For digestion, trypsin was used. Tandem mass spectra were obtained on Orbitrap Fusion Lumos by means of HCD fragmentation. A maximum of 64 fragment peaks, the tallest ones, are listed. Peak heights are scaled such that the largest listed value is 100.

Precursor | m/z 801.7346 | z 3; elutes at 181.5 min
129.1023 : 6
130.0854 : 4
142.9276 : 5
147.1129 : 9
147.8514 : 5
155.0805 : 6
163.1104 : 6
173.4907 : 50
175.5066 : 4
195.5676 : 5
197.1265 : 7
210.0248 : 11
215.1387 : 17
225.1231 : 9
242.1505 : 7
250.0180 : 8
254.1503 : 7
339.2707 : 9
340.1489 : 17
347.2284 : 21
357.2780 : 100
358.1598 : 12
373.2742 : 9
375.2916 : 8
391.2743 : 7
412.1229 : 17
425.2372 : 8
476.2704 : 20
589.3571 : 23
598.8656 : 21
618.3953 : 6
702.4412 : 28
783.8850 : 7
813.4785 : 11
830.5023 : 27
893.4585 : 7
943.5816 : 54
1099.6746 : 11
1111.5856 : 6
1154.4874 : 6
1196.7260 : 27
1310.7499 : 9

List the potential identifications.
ELDLSNNC(cam)M(ox)GGPGVLQLLESLK
Match confidence: secure, 99%

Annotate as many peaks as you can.
y1 147.1129 | y3 347.2284 | y4 476.2704 | y5 589.3571 | y6 702.4412 | y7 830.5023 | y8 943.5816 | y10 1099.6746 | y11 1196.7260 | y11^2 598.8656 | y13 1310.7499 | b3 358.1598 | y1-H2O 129.1023 | y1-NH3 130.0854 | y7-NH3 813.4785 | b2-H2O 225.1231 | b3-H2O 340.1489 | a2 215.1387 | internal GP 155.0805 | internal LQ 242.1505 | internal PGV 254.1503

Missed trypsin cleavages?
None were missed.